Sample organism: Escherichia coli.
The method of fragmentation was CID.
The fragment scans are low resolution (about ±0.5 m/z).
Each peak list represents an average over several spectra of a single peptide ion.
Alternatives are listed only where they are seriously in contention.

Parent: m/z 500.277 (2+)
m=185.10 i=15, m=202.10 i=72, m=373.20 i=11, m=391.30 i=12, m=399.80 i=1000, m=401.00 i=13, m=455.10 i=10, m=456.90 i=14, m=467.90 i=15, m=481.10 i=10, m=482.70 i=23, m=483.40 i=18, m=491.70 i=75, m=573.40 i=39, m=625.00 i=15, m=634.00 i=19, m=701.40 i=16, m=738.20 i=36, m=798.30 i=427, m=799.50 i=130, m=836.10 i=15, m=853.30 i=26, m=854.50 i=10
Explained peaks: {"573.40": "y5", "798.30": "y7", "399.80": "y7++", "202.10": "b2", "853.30": "b8"}
ID: SNPQAELIK
Conf.: 99%
Modified residues: none
Calculated mass: 998.5397 Da
Explained intensity: 77%
Protein: Glutamate 5-kinase (proB, P0A7B5)
Taxon: Escherichia coli